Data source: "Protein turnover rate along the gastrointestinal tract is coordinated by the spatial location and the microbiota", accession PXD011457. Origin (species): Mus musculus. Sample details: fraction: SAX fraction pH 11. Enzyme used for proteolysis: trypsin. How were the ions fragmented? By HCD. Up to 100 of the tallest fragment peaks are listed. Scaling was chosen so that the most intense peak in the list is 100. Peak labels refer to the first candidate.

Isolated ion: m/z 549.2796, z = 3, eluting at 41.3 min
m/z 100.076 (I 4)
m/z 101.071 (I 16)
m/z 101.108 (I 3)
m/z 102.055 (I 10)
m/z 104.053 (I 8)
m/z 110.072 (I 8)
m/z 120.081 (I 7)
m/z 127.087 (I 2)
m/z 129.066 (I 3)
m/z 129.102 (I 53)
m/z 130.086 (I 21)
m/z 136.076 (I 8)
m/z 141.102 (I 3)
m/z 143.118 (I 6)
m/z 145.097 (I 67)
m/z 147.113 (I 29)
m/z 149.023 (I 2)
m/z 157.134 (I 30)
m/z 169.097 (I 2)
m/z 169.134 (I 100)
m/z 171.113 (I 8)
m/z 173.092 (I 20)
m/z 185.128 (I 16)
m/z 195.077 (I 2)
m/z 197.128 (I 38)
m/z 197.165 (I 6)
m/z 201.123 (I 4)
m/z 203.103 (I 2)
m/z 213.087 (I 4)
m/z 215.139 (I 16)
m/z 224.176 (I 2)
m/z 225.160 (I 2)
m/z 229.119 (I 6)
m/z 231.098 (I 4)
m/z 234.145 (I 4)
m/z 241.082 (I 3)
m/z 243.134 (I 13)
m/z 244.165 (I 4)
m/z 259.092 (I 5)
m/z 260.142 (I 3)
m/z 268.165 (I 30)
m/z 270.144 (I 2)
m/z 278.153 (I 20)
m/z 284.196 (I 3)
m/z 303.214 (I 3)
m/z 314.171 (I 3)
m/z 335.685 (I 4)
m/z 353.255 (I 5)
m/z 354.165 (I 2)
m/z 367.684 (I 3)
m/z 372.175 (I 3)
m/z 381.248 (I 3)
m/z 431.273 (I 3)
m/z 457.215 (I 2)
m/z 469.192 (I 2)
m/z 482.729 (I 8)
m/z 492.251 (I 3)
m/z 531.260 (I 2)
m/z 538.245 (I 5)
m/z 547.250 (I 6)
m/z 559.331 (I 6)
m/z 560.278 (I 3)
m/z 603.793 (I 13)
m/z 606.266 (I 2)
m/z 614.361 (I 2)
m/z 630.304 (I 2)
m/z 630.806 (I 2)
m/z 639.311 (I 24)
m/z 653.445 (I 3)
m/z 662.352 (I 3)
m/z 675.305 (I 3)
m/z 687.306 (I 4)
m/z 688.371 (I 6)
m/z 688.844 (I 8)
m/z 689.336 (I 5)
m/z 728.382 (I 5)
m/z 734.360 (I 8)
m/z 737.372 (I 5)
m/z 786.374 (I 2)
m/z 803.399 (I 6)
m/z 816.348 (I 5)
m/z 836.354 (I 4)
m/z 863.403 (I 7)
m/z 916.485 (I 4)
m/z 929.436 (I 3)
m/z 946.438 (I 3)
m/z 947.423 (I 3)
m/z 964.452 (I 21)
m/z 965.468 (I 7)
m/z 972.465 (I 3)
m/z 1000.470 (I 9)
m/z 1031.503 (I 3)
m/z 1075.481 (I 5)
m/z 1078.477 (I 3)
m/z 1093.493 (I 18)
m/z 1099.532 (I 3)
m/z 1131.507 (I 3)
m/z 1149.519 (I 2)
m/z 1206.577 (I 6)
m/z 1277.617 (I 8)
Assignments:
147.113 y1
278.153 y2
734.360 y6
367.684 y6++
863.403 y7
964.452 y8
482.729 y8++
1093.493 y9
547.250 y9++
1206.577 y10
603.793 y10++
1277.617 y11
639.311 y11++
688.844 y12++
737.372 y13++
173.092 b2
270.144 b3
129.102 y1-H2O
130.086 y1-NH3
260.142 y2-H2O
946.438 y8-H2O
947.423 y8-NH3
1075.481 y9-H2O
538.245 y9-H2O++
630.304 y11-H2O++
145.097 a2
268.165 internal APV
284.196 internal VAL
314.171 internal ALE
381.248 internal PVAL
457.215 internal ENRG
101.108 imm. K
102.055 imm. E
104.053 imm. M
630.806 y11-H2O++ 13C
Assignment: TAPVALETENRGEMK
Match confidence: confident, 99%
Calculated monoisotopic mass: 1644.8141 Da
Precursor error: +1.7 ppm
Explained intensity: 49%
Bonds covered: 10 of 14
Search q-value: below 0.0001
Organism: Mus musculus
Measured neutral mass: 1644.817 Da
Order taken from the database: T1-A2, N10-E13
Probable co-eluting peptide: KLEELDLDEQQRK (3+, m/z 548.63): y2 303.214, y3 431.273, y4 559.331, y5 688.371, b6 728.382, y6 803.399, y7 916.485